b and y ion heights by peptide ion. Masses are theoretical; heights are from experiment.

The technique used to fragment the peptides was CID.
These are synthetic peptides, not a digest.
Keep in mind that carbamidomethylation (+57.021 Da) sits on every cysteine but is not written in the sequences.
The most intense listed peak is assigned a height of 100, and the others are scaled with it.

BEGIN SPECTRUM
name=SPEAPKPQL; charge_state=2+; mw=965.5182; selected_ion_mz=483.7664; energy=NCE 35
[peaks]
582.36 / 100% "y5", 385.17 / 40% "b4", 440.25 / 31% "y8^2", 653.40 / 28% "y6", 314.13 / 21% "b3", 357.21 / 19% "y3", 782.44 / 19% "y7", 185.09 / 16% "b2"
291.68 / 11% "y5^2", 418.22 / 7% "b8^2", 835.43 / 7% "b8", 610.32 / 3% "b6", 391.72 / 2% "y7^2", 260.16 / 1% "y2", 707.37 / 1% "b7", 243.16 / 1% "y4^2"
354.19 / 1% "b7^2", 879.49 / 1% "y8", 305.66 / 1% "b6^2"
END SPECTRUM

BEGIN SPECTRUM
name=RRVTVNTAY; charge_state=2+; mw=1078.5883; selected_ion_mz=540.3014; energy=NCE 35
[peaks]
449.76 / 100% "b8^2", 414.25 / 47% "b7^2", 363.72 / 16% "b6^2", 182.08 / 14% "y1", 253.12 / 9% "y2", 898.52 / 9% "b8", 513.33 / 6% "b4", 313.21 / 4% "b2"
412.28 / 4% "b3", 567.28 / 3% "y5", 306.70 / 2% "b5^2", 767.39 / 2% "y7", 726.44 / 2% "b6", 257.17 / 2% "b4^2", 612.39 / 2% "b5", 923.49 / 2% "y8"
468.21 / 2% "y4", 668.33 / 1% "y6", 354.17 / 1% "y3", 827.48 / 1% "b7"
END SPECTRUM

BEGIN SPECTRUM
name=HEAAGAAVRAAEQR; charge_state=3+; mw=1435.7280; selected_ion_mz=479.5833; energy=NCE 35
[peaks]
650.34 / 100% "y13^2", 303.18 / 21% "y2", 567.79 / 20% "b12^2", 550.30 / 15% "y11^2", 267.11 / 13% "b2", 514.78 / 7% "y10^2", 467.75 / 5% "b10^2", 304.64 / 3% "b7^2"
574.29 / 2% "y5", 432.22 / 2% "y3", 432.23 / 2% "b9^2", 338.15 / 2% "b3", 631.82 / 2% "b13^2", 409.18 / 2% "b4", 608.28 / 1% "b7", 175.12 / 1% "y1"
537.24 / 1% "b6", 415.24 / 1% "y7^2", 486.27 / 1% "y9^2", 269.12 / 1% "b6^2", 365.70 / 1% "y6^2", 466.20 / 1% "b5", 707.35 / 1% "b8", 450.75 / 1% "y8^2"
252.13 / 1% "y4^2", 287.65 / 1% "y5^2", 354.18 / 1% "b8^2", 205.10 / 1% "b4^2", 730.40 / 1% "y6", 829.46 / 1% "y7", 863.45 / 1% "b9", 1134.57 / 1% "b12"
1005.52 / 1% "b11", 169.58 / 1% "b3^2", 216.61 / 1% "y3^2", 900.50 / 1% "y8", 934.49 / 1% "b10", 1028.56 / 1% "y10", 152.09 / 1% "y2^2"
END SPECTRUM

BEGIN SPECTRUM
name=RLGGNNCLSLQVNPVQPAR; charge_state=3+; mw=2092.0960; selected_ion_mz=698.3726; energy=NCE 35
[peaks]
656.84 / 100% "b12^2", 667.39 / 77% "y6", 781.43 / 72% "y7", 343.21 / 56% "y3", 713.86 / 43% "b13^2", 607.31 / 38% "b11^2", 811.93 / 32% "b15^2", 880.50 / 27% "y8"
471.27 / 22% "y4", 334.20 / 13% "y6^2", 1008.56 / 9% "y9", 391.22 / 9% "y7^2", 543.28 / 9% "b10^2", 885.44 / 8% "b8", 440.75 / 7% "y8^2", 1085.55 / 7% "b10"
972.47 / 7% "b9", 1213.61 / 7% "b11", 762.39 / 7% "b14^2", 561.32 / 6% "y10^2", 1312.68 / 6% "b12", 570.34 / 6% "y5", 1426.72 / 5% "b13", 960.00 / 5% "b18^2"
661.38 / 4% "y12^2", 924.48 / 3% "b17^2", 498.28 / 3% "b5", 486.74 / 3% "b9^2", 912.46 / 3% "y17^2", 855.44 / 3% "y15^2", 772.35 / 3% "b7", 504.78 / 3% "y9^2"
612.32 / 2% "b6", 443.22 / 2% "b8^2", 883.95 / 2% "y16^2", 604.84 / 2% "y11^2", 1208.67 / 2% "y11", 1121.64 / 1% "y10", 386.68 / 1% "b7^2", 270.19 / 1% "b2"
741.40 / 1% "y13^2", 246.16 / 1% "y2", 384.24 / 1% "b4", 327.21 / 1% "b3", 285.67 / 1% "y5^2", 236.14 / 1% "y4^2", 249.64 / 1% "b5^2", 1481.79 / 1% "y13"
END SPECTRUM

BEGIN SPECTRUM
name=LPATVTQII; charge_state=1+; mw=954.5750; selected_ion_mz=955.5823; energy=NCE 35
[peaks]
824.49 / 100% "b8", 711.40 / 57% "b7", 482.30 / 15% "b5", 583.34 / 7% "b6", 842.50 / 5% "y8", 674.41 / 3% "y6", 383.23 / 2% "b4", 474.29 / 2% "y4"
745.45 / 1% "y7", 373.24 / 1% "y3", 573.36 / 1% "y5", 282.18 / 1% "b3"
END SPECTRUM

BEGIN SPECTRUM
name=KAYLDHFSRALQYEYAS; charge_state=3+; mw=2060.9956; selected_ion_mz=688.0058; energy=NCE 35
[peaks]
943.47 / 100% "b15^2", 861.93 / 79% "b14^2", 978.98 / 51% "b16^2", 944.44 / 18% "y8", 715.88 / 14% "b12^2", 797.41 / 13% "b13^2", 651.85 / 6% "b11^2", 967.46 / 6% "y16^2"
591.31 / 2% "b5", 632.26 / 2% "y5", 340.15 / 2% "y3", 559.79 / 2% "b9^2", 931.94 / 1% "y15^2", 728.37 / 1% "b6", 736.35 / 1% "y12^2", 667.82 / 1% "y11^2"
760.31 / 1% "y6", 469.19 / 1% "y4", 595.31 / 1% "b10^2", 364.69 / 1% "b6^2", 438.22 / 1% "b7^2", 1302.70 / 1% "b11", 875.44 / 1% "b7", 850.41 / 1% "y14^2"
793.87 / 1% "y13^2", 481.74 / 1% "b8^2", 1187.57 / 1% "y10", 962.47 / 1% "b8", 476.29 / 1% "b4", 550.77 / 1% "y9^2", 873.40 / 1% "y7", 594.29 / 1% "y10^2"
1118.57 / 1% "b9", 1189.61 / 1% "b10", 1100.54 / 1% "y9", 1334.64 / 1% "y11", 363.20 / 1% "b3", 1430.75 / 1% "b12", 200.14 / 1% "b2"
END SPECTRUM

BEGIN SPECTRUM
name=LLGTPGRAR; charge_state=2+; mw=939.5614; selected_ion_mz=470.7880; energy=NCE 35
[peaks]
556.33 / 100% "y5", 539.32 / 76% "b6", 414.25 / 68% "y8^2", 714.40 / 61% "y7", 278.67 / 60% "y5^2", 357.70 / 58% "y7^2", 227.18 / 41% "b2", 766.46 / 32% "b8"
175.12 / 24% "y1", 385.24 / 18% "b4", 459.28 / 16% "y4", 284.20 / 15% "b3", 329.19 / 14% "y6^2", 695.42 / 12% "b7", 246.16 / 10% "y2", 657.38 / 7% "y6"
402.26 / 5% "y3", 827.48 / 5% "y8", 482.30 / 1% "b5", 230.14 / 1% "y4^2"
END SPECTRUM

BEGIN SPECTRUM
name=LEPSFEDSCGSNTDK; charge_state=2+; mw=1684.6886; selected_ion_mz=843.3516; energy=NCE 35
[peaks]
722.29 / 100% "y13^2", 1443.57 / 4% "y13", 868.35 / 3% "y8", 1112.42 / 3% "y10", 983.37 / 3% "y9", 1259.48 / 2% "y11", 621.28 / 1% "y6", 781.31 / 1% "y7"
703.33 / 1% "b6", 818.36 / 1% "b7", 1065.42 / 1% "b9", 1346.52 / 1% "y12", 786.81 / 1% "y14^2", 1539.59 / 1% "b14", 574.29 / 1% "b5", 905.39 / 1% "b8"
1209.47 / 1% "b11", 477.23 / 1% "y4", 630.25 / 1% "y11^2", 1122.44 / 1% "b10", 1323.52 / 1% "b12", 564.26 / 1% "y5", 363.19 / 1% "y3", 1424.56 / 1% "b13"
243.13 / 1% "b2", 262.14 / 1% "y2", 427.22 / 1% "b4", 673.76 / 1% "y12^2", 391.16 / 1% "y7^2"
END SPECTRUM

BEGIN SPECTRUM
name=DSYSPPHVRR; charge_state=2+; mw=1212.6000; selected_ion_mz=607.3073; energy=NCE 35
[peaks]
549.79 / 100% "y9^2", 550.21 / 100% "b5", 381.23 / 9% "y6^2", 1039.50 / 4% "b9", 424.75 / 3% "y7^2", 506.28 / 3% "y8^2", 647.27 / 2% "b6", 453.16 / 2% "b4"
175.12 / 2% "y1", 761.45 / 1% "y6", 332.70 / 1% "y5^2", 883.39 / 1% "b8", 366.13 / 1% "b3", 664.40 / 1% "y5", 430.29 / 1% "y3", 520.25 / 1% "b9^2"
848.48 / 1% "y7", 331.22 / 1% "y2", 784.33 / 1% "b7", 203.07 / 1% "b2", 1011.55 / 1% "y8"
END SPECTRUM

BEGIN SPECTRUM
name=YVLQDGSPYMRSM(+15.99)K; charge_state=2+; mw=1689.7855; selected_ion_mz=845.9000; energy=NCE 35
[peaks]
1072.49 / 100% "y9", 714.83 / 74% "y12^2", 928.44 / 63% "y7", 619.31 / 34% "b5", 1187.52 / 32% "y10", 658.29 / 16% "y11^2", 537.28 / 14% "y4", 1315.58 / 13% "y11"
764.37 / 12% "y13^2", 763.36 / 11% "b7", 1544.69 / 10% "b13", 1015.47 / 10% "y8", 1310.62 / 9% "b11", 668.32 / 8% "y5", 699.33 / 8% "b12^2", 1428.66 / 8% "y12"
263.14 / 7% "b2", 831.39 / 7% "y6", 536.75 / 7% "y9^2", 504.28 / 6% "b4", 376.22 / 6% "b3", 1397.65 / 6% "b12", 594.26 / 5% "y10^2", 381.18 / 4% "y3"
676.33 / 3% "b6", 464.72 / 2% "y7^2", 1154.52 / 2% "b10", 1023.48 / 2% "b9", 860.41 / 2% "b8", 294.15 / 2% "y2", 1527.73 / 1% "y13", 508.24 / 1% "y8^2"
END SPECTRUM

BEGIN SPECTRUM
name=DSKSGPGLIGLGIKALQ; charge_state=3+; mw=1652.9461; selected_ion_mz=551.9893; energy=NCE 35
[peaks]
754.45 / 100% "b16^2", 513.34 / 98% "y10^2", 629.29 / 84% "b7", 629.40 / 84% "y6", 572.27 / 27% "b6", 572.38 / 27% "y5", 742.37 / 27% "b8", 742.48 / 27% "y7"
799.50 / 21% "y8", 697.90 / 17% "b15^2", 459.29 / 16% "y4", 456.74 / 15% "b10^2", 456.80 / 15% "y9^2", 598.34 / 13% "b13^2", 855.46 / 11% "b9", 912.48 / 11% "b10"
912.59 / 11% "y9", 400.26 / 9% "y8^2", 662.39 / 7% "b14^2", 662.40 / 7% "y14^2", 371.69 / 7% "b8^2", 371.74 / 7% "y7^2", 331.16 / 6% "b3", 331.20 / 6% "y3"
260.16 / 4% "y2", 726.45 / 3% "y15^2", 475.21 / 2% "b5", 590.38 / 2% "y12^2", 618.89 / 1% "y13^2", 1195.67 / 1% "b13", 203.07 / 1% "b2", 315.15 / 1% "b7^2"
315.20 / 1% "y6^2", 418.19 / 1% "b4", 1082.58 / 1% "b12", 1082.69 / 1% "y11", 1025.56 / 1% "b11", 1025.67 / 1% "y10", 230.15 / 1% "y4^2", 238.11 / 1% "b5^2"
166.08 / 1% "b3^2", 1323.76 / 1% "b14", 1323.80 / 1% "y14", 1179.75 / 1% "y12", 1236.77 / 1% "y13"
END SPECTRUM

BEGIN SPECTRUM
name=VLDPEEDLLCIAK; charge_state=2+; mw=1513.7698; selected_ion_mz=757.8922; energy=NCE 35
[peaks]
594.30 / 100% "y10^2", 1187.60 / 71% "y10", 651.82 / 64% "y11^2", 1302.62 / 47% "y11", 328.19 / 23% "b3", 491.26 / 21% "y4", 1024.52 / 14% "b9", 832.46 / 11% "y7"
604.35 / 10% "y5", 961.50 / 10% "y8", 683.32 / 8% "b6", 717.43 / 7% "y6", 1297.63 / 6% "b11", 911.44 / 5% "b8", 708.36 / 4% "y12^2", 798.35 / 4% "b7"
554.28 / 4% "b5", 1184.55 / 4% "b10", 331.23 / 3% "y3", 1090.54 / 3% "y9", 1368.67 / 3% "b12", 218.15 / 1% "y2", 545.78 / 1% "y9^2", 425.24 / 1% "b4"
213.16 / 1% "b2", 359.22 / 1% "y6^2", 481.25 / 1% "y8^2"
END SPECTRUM

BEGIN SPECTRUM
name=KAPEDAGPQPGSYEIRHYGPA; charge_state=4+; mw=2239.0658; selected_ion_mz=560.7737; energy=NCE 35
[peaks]
673.83 / 100% "y12^2", 524.76 / 69% "b11^2", 447.72 / 35% "b9^2", 449.55 / 30% "y12^3", 543.60 / 27% "y15^3", 669.32 / 25% "b7", 786.38 / 19% "y14^2", 541.26 / 9% "b5"
612.30 / 9% "b6", 814.89 / 7% "y15^2", 894.43 / 6% "b9", 704.66 / 6% "y20^3", 766.37 / 6% "b8", 737.86 / 5% "y13^2", 625.30 / 4% "y11^2", 717.68 / 3% "b20^3"
335.16 / 3% "b7^2", 383.69 / 3% "b8^2", 567.28 / 3% "y16^3", 496.25 / 2% "b10^2", 426.23 / 2% "b4", 306.65 / 2% "b6^2", 407.19 / 2% "y4", 407.22 / 2% "y7^2"
200.14 / 2% "b2", 666.32 / 2% "b18^3", 770.87 / 2% "b15^2", 605.62 / 1% "y17^3", 714.33 / 1% "b14^2", 553.27 / 1% "y9^2", 596.79 / 1% "y10^2", 648.63 / 1% "y18^3"
700.35 / 1% "y6", 297.19 / 1% "b3", 244.13 / 1% "y3", 492.24 / 1% "y13^3", 568.27 / 1% "b12^2", 850.41 / 1% "y16^2", 187.11 / 1% "y2", 417.20 / 1% "y11^3"
566.28 / 1% "b16^3", 917.45 / 1% "b17^2", 813.44 / 1% "y7", 271.13 / 1% "b5^2", 942.48 / 1% "y8", 369.19 / 1% "y9^3", 907.93 / 1% "y17^2", 972.45 / 1% "y18^2"
991.48 / 1% "b10", 234.12 / 1% "y6^3", 1027.49 / 1% "b19^2", 1048.51 / 1% "b11", 1105.54 / 1% "y9", 1192.57 / 1% "y10", 1076.02 / 1% "b20^2", 1135.54 / 1% "b12"
1056.49 / 1% "y20^2", 1298.60 / 1% "b13"
END SPECTRUM